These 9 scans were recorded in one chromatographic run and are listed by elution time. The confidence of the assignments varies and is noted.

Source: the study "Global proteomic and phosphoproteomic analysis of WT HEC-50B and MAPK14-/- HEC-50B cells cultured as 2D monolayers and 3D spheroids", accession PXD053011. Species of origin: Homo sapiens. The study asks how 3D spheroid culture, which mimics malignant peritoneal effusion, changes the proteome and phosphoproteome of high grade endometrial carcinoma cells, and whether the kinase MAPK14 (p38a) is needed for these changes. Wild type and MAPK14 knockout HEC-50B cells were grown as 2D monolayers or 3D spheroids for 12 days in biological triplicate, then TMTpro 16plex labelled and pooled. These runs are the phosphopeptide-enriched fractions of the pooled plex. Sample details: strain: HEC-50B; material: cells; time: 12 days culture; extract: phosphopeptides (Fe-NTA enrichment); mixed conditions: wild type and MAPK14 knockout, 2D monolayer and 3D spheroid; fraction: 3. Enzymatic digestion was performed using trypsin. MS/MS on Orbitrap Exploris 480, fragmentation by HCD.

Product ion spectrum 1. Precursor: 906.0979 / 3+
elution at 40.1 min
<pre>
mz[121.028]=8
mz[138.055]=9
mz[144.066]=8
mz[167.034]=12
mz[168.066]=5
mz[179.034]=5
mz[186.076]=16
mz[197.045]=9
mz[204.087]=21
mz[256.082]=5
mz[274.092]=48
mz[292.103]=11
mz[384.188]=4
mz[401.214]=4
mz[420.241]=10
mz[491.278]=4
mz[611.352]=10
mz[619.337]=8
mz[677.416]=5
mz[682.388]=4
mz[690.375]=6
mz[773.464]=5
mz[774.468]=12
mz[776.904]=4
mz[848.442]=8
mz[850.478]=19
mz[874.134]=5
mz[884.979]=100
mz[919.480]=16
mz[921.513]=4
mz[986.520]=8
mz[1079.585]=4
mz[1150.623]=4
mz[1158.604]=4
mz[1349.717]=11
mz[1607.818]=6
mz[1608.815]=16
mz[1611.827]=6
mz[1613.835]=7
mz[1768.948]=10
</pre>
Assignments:
138.055	oxonium HexNAc fragment
144.066	oxonium HexNAc fragment
168.066	oxonium HexNAc-2H2O
186.076	oxonium HexNAc-H2O
204.087	oxonium HexNAc
274.092	oxonium NeuAc-H2O
292.103	oxonium NeuAc
384.188	y3-NH3
401.214	y3
420.241	b1
491.278	b2
611.352	y5
619.337	b3
682.388	y6
690.375	b4
848.442	b6
850.478	y8
884.979	Y0++
919.480	b7
921.513	y9
986.520	Y1++
1079.585	y11
1150.623	y12
1158.604	b10
1349.717	y14
1768.948	Y0
Leading candidate: [TMTpro]-DAQAS[Glycan:O-HexNAc1Hex1NeuAc2]AAPAAPLPER
Match confidence: 90%
Other possibilities: none found
Species: Homo sapiens

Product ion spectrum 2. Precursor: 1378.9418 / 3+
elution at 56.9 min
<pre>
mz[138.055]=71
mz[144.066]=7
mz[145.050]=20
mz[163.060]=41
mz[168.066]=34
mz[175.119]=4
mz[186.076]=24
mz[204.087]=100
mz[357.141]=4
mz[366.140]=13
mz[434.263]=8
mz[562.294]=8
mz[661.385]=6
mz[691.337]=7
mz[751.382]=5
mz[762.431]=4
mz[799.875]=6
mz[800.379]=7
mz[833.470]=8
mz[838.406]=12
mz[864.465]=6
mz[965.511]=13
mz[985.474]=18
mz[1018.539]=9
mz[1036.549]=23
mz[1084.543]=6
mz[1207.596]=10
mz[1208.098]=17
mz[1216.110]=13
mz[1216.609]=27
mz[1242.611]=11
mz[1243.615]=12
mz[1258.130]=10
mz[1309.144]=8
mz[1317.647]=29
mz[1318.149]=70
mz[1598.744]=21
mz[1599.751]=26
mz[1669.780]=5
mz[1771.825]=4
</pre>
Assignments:
138.055	oxonium HexNAc fragment
144.066	oxonium HexNAc fragment
168.066	oxonium HexNAc-2H2O
175.119	y1
186.076	oxonium HexNAc-H2O
204.087	oxonium HexNAc
357.141	internal PGSD
366.140	oxonium HexHexNAc
562.294	y5
661.385	b3
691.337	y6
762.431	b4
799.875	y15++
800.379	y15++ M+1
833.470	b5
838.406	y7
985.474	y8
1084.543	y9
1216.110	Y0++
1216.609	Y0++ M+1
1242.611	y11
1243.615	y11 M+1
1317.647	Y1++
1318.149	Y1++ M+1
1598.744	y15
1599.751	y15 M+1
1669.780	y16
Leading candidate: [TMTpro]-EN[Glycan:HexNAc2Hex8]LTAPGSDSAVFFEQGTTR via the M+1 peak
Match confidence: 90%
Other possibilities: none found
Species: Homo sapiens

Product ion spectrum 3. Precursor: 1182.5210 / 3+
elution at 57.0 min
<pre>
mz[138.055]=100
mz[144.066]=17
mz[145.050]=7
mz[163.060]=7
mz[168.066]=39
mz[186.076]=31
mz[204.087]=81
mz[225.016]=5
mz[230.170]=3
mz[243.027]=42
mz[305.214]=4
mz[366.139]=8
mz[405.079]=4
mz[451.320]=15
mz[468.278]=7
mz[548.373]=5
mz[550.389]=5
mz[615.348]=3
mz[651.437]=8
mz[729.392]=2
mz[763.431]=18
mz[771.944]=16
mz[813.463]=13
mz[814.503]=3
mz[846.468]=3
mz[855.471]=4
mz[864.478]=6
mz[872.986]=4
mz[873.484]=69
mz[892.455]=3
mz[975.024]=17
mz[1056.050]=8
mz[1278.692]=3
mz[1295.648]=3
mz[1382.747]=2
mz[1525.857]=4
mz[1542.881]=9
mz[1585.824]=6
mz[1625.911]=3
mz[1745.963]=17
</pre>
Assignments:
138.055	oxonium HexNAc fragment
144.066	oxonium HexNAc fragment
168.066	oxonium HexNAc-2H2O
186.076	oxonium HexNAc-H2O
204.087	oxonium HexNAc
305.214	intact tag
366.139	oxonium HexHexNAc
451.320	y1
468.278	b1
550.389	y2
615.348	b2
651.437	y3
729.392	b3
771.944	Y0++
814.503	y4
873.484	Y1++
892.455	b4
975.024	Y2++
1056.050	Y3++
1542.881	Y0
1745.963	Y1
Leading candidate: [TMTpro]-YFNYTVK[TMTpro] with an N-glycan of about 2002 Da, composition not settled, taking the precursor as the M+1 isotope peak
Match confidence: 90%
Other possibilities: none found

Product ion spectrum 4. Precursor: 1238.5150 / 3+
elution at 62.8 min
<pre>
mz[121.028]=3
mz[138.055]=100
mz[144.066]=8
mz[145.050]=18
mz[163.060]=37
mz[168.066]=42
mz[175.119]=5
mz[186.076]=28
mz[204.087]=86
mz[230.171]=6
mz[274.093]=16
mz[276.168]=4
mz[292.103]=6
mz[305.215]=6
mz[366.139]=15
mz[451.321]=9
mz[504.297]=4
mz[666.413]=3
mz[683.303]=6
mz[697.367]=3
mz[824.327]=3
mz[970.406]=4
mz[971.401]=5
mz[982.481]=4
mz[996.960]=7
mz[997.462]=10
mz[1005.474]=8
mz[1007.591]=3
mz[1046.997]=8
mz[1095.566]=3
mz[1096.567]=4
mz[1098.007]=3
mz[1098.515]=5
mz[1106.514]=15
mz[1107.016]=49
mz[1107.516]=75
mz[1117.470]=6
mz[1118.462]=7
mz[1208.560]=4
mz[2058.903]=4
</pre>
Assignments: nothing assigned
Leading candidate: no peptide assigned

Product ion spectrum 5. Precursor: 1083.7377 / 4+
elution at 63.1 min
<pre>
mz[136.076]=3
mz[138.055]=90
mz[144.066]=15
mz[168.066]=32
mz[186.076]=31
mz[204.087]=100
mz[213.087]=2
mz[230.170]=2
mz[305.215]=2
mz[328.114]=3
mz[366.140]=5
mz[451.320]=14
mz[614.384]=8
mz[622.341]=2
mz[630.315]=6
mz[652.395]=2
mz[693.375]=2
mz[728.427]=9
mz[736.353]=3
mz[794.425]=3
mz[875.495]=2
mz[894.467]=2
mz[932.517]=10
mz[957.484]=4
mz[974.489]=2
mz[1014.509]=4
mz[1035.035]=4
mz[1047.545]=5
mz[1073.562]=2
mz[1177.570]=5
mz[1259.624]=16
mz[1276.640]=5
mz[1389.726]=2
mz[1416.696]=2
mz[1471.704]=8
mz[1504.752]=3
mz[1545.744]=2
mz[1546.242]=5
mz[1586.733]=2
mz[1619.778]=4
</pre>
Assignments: nothing assigned
Leading candidate: none found

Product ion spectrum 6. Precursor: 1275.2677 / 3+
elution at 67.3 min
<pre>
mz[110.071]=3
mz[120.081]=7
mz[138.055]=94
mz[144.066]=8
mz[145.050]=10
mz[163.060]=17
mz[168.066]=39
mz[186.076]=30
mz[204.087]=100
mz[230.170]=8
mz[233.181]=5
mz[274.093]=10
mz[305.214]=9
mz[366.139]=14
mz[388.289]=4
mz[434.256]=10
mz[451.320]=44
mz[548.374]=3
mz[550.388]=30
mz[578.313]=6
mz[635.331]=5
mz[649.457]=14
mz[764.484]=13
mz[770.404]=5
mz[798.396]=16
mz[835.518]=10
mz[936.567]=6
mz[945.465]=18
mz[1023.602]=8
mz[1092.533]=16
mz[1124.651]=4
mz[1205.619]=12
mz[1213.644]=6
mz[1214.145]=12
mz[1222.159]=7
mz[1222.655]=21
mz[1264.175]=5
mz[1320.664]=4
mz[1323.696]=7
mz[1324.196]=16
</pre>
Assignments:
120.081	imm(F)
138.055	oxonium HexNAc fragment
144.066	oxonium HexNAc fragment
168.066	oxonium HexNAc-2H2O
186.076	oxonium HexNAc-H2O
204.087	oxonium HexNAc
305.214	intact tag
366.139	oxonium HexHexNAc
434.256	b1
451.320	y1
550.388	y2
578.313	b3
635.331	b4
649.457	y3
764.484	y4
770.404	a5
798.396	b5
835.518	y5
936.567	y6
945.465	b6
1023.602	y7
1092.533	b7
1124.651	y8
1205.619	b8
1222.159	Y0++
1323.696	Y1++
1324.196	Y1++ M+1
Leading candidate: [TMTpro]-EGSGYFFLNTSTADVVK[TMTpro], glycosylated (about 1378 Da of glycan, composition uncertain), taking the precursor as the M+2 isotope peak
Match confidence: 90%
Other possibilities: none found

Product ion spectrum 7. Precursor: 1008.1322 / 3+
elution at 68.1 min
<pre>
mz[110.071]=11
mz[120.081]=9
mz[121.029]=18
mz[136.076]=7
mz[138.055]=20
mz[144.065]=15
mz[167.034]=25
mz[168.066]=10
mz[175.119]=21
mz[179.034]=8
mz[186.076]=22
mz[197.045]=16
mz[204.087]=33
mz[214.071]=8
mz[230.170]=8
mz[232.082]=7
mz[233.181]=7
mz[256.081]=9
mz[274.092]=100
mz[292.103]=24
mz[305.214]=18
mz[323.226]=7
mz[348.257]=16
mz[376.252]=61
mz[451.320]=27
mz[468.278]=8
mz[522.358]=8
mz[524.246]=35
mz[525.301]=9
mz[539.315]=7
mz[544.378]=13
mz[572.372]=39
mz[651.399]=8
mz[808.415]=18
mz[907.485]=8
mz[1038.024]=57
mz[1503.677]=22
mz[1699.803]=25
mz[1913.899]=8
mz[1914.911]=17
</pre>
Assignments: nothing assigned
Leading candidate: unknown

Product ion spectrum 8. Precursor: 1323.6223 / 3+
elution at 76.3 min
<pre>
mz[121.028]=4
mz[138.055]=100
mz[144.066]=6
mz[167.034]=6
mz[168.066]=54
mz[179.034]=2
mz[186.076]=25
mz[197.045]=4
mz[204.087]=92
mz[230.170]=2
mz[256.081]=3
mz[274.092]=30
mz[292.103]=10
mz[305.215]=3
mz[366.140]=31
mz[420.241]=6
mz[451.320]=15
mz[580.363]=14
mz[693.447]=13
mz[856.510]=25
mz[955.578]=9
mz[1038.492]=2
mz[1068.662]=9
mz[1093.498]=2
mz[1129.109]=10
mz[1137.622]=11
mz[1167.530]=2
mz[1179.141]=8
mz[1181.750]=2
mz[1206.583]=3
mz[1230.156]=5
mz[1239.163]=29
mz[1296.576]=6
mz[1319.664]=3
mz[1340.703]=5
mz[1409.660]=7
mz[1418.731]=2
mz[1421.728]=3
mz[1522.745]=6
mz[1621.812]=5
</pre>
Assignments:
138.055	oxonium HexNAc fragment
144.066	oxonium HexNAc fragment
168.066	oxonium HexNAc-2H2O
186.076	oxonium HexNAc-H2O
204.087	oxonium HexNAc
274.092	oxonium NeuAc-H2O
292.103	oxonium NeuAc
305.215	intact tag
366.140	oxonium HexHexNAc
420.241	b1
451.320	y1
580.363	y2
693.447	y3
856.510	y4
955.578	y5
1068.662	y6
1093.498	b7
1137.622	Y0++
1181.750	y7
1206.583	b8
1239.163	Y1++
1319.664	b9
1340.703	Y2++
1418.731	b10
1421.728	Y3++
Leading candidate: [TMTpro]-DNATEEEILVYLEK[TMTpro] with an N-glycan of about 1695 Da, composition not settled
Match confidence: 90%
Other possibilities: none found

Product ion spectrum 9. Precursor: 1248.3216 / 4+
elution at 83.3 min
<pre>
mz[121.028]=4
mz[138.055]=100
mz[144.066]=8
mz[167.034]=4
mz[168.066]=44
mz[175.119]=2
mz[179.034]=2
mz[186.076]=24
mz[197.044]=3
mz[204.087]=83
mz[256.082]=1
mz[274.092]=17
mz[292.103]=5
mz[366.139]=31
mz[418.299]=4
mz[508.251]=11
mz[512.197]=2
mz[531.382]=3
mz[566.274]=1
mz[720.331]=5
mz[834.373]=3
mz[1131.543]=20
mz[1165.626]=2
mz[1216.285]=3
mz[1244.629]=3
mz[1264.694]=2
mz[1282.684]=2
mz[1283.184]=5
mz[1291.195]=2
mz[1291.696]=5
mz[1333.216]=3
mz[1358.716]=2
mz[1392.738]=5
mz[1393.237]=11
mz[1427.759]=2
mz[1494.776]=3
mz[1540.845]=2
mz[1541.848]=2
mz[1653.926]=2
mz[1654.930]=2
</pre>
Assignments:
138.055	oxonium HexNAc fragment
144.066	oxonium HexNAc fragment
168.066	oxonium HexNAc-2H2O
175.119	y1
186.076	oxonium HexNAc-H2O
204.087	oxonium HexNAc
274.092	oxonium NeuAc-H2O
292.103	oxonium NeuAc
366.139	oxonium HexHexNAc
418.299	b1
508.251	y4
512.197	oxonium HexHexNAcFuc
531.382	b2
566.274	y10++
720.331	y6
834.373	y7
1131.543	y10
1244.629	y11
1291.195	Y0++
1291.696	Y0++ M+1
1392.738	Y1++
1393.237	Y1++ M+1
Leading candidate: [TMTpro]-LLNTTDVYLLPSLNPDGFER carrying about 2409 Da of N-glycan of unsettled composition
Match confidence: 90%
Other possibilities: none found